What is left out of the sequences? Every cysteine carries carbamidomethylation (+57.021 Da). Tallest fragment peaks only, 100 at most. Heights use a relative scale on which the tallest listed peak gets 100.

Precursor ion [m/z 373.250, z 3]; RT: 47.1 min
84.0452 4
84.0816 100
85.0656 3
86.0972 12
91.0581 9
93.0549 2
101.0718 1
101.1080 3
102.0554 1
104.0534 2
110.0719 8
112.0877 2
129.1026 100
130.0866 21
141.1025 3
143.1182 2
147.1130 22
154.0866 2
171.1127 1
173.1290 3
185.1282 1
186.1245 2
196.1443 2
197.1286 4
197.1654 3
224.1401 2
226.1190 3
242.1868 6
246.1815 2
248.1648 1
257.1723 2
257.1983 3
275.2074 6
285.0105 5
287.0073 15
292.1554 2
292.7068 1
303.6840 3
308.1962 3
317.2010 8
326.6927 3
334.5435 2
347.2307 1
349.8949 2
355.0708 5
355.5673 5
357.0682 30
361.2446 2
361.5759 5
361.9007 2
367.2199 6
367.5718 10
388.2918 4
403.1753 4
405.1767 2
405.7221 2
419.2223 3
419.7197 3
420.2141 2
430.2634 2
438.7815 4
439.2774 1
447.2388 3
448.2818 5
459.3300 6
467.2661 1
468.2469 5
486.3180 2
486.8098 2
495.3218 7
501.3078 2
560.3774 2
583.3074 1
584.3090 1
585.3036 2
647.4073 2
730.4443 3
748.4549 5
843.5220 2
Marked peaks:
immonium K-17 84.0816
immonium L/I 86.0972
a1 101.1080
y1-18 129.1026
y1-17 130.0866
y1 147.1130
b2 242.1868
y2-18 257.1983
y2 275.2074
precursor-17^3 367.5718
y3 388.2918
y8-17^2 430.2634
y8^2 438.7815
y4 459.3300
b9^2 486.3180
y9-17^2 486.8098
y9^2 495.3218
y5 560.3774
y6 647.4073
b7 730.4443
y7 748.4549
b8 843.5220
Candidate: KLKTSTAIKK
Certainty: 0.99
Bond coverage: 9 of 9
Species: Homo sapiens
Neutral mass: 1116.728 Da
Order not fixed by the main ion series: none

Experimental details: In terms of species, the sample is from Homo sapiens. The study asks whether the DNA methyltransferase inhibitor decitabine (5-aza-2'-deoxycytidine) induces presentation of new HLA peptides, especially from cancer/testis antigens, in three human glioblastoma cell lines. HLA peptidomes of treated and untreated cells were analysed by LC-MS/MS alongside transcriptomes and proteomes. Recorded for this sample: material: glioblastoma cell line cells. How were the ions fragmented? By HCD.